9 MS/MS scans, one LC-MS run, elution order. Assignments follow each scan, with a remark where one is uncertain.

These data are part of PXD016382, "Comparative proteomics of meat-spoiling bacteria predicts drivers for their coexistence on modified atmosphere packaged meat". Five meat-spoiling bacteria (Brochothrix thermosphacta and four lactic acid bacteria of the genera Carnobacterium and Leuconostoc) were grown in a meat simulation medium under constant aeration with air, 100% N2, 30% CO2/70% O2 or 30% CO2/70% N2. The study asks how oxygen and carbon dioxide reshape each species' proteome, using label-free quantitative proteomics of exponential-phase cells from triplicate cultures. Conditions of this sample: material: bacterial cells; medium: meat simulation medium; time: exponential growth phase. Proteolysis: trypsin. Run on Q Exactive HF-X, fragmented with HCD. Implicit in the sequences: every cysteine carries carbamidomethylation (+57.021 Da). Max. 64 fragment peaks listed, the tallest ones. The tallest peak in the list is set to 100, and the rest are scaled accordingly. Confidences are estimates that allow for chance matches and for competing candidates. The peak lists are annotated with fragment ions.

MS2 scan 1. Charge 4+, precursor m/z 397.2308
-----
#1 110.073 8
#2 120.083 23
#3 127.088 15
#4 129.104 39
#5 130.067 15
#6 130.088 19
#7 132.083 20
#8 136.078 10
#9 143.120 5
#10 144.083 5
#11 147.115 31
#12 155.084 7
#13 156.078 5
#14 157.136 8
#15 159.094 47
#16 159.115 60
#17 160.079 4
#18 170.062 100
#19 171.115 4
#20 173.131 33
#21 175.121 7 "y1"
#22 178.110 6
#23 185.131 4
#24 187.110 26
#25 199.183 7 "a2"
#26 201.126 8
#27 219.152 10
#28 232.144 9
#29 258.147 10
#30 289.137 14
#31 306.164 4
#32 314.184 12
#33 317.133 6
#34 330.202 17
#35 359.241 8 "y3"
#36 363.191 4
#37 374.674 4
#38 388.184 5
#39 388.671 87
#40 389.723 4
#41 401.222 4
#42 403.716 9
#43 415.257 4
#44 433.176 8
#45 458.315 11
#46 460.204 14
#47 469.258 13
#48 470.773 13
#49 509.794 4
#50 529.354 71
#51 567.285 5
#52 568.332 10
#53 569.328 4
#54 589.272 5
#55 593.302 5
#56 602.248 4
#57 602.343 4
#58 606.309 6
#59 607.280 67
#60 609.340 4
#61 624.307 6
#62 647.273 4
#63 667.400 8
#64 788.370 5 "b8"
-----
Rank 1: LIGTSDSNVLNLIAR (confidence 0.60)

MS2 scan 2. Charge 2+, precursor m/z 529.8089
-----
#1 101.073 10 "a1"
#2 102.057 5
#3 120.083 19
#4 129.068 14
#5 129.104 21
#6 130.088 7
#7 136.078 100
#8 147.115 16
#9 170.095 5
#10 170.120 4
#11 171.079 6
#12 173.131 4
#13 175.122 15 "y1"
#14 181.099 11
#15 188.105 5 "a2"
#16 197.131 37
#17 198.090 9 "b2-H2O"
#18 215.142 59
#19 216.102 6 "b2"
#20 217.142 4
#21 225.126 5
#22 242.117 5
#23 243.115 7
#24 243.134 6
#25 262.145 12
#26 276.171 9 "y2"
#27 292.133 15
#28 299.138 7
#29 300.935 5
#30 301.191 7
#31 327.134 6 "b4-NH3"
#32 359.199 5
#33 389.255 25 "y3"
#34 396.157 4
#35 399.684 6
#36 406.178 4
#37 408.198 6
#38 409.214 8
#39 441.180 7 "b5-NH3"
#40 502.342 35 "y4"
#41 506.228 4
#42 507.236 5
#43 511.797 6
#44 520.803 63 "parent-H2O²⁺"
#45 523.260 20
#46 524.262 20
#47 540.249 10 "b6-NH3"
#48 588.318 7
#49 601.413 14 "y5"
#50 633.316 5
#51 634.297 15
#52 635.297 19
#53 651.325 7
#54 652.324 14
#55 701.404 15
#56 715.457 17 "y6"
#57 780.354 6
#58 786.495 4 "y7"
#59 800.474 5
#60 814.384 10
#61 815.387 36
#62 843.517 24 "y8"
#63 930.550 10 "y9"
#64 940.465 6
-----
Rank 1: QSGANVILTR (confidence 0.99)

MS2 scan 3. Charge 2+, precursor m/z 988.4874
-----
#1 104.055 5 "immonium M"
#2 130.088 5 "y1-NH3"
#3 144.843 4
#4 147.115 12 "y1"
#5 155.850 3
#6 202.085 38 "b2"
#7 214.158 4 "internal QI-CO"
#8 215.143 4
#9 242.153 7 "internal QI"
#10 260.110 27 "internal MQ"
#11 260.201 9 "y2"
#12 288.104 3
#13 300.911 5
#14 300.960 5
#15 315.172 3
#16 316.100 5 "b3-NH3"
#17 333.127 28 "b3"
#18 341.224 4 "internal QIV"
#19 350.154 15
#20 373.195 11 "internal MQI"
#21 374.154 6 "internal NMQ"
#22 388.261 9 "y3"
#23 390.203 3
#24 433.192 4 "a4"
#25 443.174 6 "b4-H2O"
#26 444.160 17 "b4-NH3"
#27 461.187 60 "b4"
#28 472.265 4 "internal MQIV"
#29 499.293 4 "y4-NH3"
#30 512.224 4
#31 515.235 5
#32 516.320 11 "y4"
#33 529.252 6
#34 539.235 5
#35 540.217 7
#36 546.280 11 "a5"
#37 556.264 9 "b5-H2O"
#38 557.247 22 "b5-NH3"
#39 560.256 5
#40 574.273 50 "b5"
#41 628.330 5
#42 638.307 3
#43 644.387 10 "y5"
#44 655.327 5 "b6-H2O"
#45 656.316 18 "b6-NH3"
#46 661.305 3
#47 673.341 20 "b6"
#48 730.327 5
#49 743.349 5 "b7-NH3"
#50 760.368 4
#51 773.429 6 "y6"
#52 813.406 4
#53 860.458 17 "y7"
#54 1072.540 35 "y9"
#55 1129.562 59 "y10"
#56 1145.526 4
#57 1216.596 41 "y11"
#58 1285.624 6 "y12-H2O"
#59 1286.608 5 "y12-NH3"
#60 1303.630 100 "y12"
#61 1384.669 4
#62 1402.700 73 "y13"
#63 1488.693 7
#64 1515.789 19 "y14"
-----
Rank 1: SNMQIVSSGPDSEQQQIK (confidence 0.99)

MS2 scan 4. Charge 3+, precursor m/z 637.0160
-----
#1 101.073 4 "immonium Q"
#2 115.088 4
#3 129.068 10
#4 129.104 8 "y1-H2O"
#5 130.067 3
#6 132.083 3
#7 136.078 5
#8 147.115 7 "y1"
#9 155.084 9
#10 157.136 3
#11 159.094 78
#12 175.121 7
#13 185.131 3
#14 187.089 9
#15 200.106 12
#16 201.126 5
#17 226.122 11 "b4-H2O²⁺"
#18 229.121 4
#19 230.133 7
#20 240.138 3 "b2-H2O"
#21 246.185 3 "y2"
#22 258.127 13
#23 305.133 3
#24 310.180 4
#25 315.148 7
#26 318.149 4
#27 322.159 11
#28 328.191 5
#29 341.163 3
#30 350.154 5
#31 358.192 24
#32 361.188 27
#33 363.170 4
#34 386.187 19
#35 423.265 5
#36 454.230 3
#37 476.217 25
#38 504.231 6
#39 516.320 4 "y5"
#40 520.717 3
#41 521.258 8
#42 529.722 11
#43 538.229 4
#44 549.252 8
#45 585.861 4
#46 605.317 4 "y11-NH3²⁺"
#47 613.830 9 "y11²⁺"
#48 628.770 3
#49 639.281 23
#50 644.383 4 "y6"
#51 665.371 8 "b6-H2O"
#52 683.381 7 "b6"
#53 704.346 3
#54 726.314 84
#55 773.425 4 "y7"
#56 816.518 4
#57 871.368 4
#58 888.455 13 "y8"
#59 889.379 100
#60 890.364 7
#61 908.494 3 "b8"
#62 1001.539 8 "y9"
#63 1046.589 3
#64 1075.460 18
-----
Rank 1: EKNPTLPQIDEQGNVVK (confidence 0.90)

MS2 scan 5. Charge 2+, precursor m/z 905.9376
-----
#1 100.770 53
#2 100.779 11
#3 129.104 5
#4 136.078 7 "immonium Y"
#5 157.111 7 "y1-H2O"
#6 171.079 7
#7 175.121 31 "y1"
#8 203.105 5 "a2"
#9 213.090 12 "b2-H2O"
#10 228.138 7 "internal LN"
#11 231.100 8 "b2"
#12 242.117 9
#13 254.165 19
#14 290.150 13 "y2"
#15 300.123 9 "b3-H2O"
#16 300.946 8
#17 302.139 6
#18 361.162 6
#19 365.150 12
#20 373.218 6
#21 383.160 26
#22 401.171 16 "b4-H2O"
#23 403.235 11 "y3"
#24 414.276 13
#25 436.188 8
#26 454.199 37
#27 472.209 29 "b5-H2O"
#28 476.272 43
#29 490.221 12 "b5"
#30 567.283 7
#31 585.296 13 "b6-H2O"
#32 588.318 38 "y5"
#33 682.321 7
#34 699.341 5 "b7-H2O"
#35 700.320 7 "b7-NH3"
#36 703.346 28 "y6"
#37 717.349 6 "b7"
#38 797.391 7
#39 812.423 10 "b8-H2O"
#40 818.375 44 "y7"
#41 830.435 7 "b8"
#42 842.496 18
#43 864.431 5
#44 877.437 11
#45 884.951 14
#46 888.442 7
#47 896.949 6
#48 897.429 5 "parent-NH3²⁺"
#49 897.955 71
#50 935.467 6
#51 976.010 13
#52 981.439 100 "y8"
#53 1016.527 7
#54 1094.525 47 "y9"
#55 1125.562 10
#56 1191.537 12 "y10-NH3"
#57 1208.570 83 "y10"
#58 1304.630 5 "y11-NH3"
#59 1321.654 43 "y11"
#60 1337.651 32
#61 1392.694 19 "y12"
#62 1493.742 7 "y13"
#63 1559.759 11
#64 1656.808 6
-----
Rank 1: ETSTALNLYDDGQIDR (confidence 0.99)

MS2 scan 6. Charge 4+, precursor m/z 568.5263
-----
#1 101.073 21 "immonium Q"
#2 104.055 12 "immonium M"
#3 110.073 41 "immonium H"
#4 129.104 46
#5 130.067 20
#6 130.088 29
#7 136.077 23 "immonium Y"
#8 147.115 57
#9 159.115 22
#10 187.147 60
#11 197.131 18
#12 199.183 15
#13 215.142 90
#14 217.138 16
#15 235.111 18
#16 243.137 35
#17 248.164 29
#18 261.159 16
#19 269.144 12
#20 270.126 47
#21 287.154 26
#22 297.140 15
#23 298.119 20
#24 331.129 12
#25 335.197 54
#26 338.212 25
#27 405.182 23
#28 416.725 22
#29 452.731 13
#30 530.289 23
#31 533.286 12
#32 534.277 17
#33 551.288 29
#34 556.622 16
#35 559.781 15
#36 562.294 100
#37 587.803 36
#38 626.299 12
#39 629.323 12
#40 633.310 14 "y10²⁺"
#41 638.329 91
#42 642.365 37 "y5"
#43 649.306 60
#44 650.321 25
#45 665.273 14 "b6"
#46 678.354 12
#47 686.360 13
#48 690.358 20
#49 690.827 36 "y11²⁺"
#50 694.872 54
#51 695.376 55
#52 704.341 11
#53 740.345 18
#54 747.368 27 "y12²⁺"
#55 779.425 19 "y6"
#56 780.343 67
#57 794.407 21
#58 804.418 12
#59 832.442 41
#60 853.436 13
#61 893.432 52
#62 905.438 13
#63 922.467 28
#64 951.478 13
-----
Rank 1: SM(+15.99)ADMIIIDDYAHHPQEIR (confidence 0.45); else SMADM(+15.99)IIIDDYAHHPQEIR (confidence 0.45)
The peaks do not settle the modification site.

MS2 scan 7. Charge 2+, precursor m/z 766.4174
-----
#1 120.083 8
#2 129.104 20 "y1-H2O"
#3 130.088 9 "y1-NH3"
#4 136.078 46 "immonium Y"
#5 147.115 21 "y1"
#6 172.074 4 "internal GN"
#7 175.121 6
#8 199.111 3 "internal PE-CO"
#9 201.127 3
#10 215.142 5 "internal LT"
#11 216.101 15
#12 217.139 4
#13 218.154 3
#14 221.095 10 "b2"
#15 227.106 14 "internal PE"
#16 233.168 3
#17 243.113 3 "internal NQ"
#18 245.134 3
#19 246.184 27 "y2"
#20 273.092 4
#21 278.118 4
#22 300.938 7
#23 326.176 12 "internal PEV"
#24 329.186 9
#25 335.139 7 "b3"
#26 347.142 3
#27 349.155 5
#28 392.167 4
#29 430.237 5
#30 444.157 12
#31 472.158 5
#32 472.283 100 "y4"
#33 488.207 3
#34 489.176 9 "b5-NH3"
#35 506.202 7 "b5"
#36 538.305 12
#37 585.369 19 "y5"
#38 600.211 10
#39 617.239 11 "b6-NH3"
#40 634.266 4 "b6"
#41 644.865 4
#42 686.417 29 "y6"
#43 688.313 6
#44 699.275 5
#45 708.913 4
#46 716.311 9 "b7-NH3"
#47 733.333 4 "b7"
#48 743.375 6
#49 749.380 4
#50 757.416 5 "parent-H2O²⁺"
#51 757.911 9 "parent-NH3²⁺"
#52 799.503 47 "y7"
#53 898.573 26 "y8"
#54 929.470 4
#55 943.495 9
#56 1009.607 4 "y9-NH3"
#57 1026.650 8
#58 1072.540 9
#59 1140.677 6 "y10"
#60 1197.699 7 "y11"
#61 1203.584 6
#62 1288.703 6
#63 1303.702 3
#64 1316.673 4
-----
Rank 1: YGNGNQVLTLPEVK (confidence 0.99)

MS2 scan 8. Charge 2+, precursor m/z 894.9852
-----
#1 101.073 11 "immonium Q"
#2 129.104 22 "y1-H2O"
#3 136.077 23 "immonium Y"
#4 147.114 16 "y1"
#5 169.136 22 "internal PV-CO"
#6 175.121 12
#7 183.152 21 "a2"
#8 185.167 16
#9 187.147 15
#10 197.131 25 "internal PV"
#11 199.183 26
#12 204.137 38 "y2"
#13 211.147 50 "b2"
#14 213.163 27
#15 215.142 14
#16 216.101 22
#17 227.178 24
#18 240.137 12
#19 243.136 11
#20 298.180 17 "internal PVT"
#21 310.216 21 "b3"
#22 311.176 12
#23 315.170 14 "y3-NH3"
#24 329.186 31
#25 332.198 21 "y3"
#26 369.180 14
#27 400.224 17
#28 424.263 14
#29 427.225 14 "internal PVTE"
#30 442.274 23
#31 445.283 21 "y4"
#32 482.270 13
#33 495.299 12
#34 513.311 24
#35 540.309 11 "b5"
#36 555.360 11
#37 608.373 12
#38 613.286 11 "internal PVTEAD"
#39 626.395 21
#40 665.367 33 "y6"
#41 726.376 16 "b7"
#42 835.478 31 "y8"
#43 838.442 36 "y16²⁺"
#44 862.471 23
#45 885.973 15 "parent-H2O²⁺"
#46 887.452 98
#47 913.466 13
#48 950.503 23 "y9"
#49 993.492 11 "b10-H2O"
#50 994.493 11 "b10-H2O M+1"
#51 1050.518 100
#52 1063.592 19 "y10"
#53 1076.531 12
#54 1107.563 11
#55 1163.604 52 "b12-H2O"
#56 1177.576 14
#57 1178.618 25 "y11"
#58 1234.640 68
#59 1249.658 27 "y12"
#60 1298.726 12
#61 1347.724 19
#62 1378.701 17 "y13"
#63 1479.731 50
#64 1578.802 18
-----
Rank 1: IPVTEADLDGLGYLQGK (confidence 0.99)
Looks chimeric with: LISQLAIYPCEVNIR (2+), giving y1 at 175.12 | b2 at 227.18 | b4 at 442.27 | b5 at 555.36 | b6 at 626.40 | y7 at 887.45 | y8 at 1050.52 | y10 at 1234.64 | y11 at 1347.72

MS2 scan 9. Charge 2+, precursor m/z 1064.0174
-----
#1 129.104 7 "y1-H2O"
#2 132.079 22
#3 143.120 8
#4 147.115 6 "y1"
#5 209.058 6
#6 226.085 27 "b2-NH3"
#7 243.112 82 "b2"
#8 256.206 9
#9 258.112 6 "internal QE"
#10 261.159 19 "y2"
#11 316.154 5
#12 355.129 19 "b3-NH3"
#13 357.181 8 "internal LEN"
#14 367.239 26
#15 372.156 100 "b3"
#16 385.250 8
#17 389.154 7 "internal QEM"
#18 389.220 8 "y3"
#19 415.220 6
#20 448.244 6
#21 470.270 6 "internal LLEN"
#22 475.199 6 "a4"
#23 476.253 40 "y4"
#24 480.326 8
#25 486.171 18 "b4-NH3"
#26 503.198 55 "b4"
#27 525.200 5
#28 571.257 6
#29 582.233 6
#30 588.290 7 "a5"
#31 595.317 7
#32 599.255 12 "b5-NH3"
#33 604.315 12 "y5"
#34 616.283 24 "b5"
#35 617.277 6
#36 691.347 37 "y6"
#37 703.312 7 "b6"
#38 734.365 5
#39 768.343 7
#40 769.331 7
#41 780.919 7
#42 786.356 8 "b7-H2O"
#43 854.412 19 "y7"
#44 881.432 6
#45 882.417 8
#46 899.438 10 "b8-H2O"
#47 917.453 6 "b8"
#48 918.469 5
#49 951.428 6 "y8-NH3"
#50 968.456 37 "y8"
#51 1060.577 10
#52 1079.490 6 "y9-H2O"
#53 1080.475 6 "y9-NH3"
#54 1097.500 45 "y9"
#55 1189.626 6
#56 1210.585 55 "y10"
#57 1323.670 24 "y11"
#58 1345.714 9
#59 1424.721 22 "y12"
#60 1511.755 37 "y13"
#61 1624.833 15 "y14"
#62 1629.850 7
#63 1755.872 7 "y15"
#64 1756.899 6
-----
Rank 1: NQEMLSTLLENYSQSQNK (confidence 0.99)